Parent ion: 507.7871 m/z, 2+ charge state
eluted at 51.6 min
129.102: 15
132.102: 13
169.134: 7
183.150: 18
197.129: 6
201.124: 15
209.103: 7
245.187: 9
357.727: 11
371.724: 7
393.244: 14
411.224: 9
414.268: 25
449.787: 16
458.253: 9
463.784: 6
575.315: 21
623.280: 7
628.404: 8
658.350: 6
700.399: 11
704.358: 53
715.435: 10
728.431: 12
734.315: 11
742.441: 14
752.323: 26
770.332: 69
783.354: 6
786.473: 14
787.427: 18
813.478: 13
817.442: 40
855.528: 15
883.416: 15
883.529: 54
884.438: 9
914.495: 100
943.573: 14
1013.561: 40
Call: MPASPVLTKA (good, 90%)
Mods: none; Chemical formula: C45H79N11O13S; Theoretical neutral mass: 1013.5580 Da; Intensity explained: 16%; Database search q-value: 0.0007
Fragment ions:
129.102: 15 = ?
132.102: 13 = ?
169.134: 7 = ?
183.150: 18 = ?
197.129: 6 = ?
201.124: 15 = y2-NH3
209.103: 7 = ?
245.187: 9 = ?
357.727: 11 = ?
371.724: 7 = ?
393.244: 14 = ?
411.224: 9 = ?
414.268: 25 = y4-H2O
449.787: 16 = ?
458.253: 9 = ?
463.784: 6 = ?
575.315: 21 = ?
623.280: 7 = ?
628.404: 8 = y6
658.350: 6 = ?
700.399: 11 = ?
704.358: 53 = ?
715.435: 10 = y7
728.431: 12 = ?
734.315: 11 = ?
742.441: 14 = ?
752.323: 26 = ?
770.332: 69 = ?
783.354: 6 = ?
786.473: 14 = y8
787.427: 18 = ?
813.478: 13 = ?
817.442: 40 = ?
855.528: 15 = ?
883.416: 15 = ?
883.529: 54 = y9
884.438: 9 = ?
914.495: 100 = ?
943.573: 14 = ?
1013.561: 40 = ?
Probably co-isolated: VPIESIERA (2+, m/z 507.29): b2 197.129, y5 575.315, y6 704.358, y7 817.442, y8 914.495

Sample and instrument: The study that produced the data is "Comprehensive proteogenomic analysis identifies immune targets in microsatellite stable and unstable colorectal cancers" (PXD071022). This sample is of Homo sapiens origin. These are peptides measured without any protease digest. MS instrument: Orbitrap Ascend.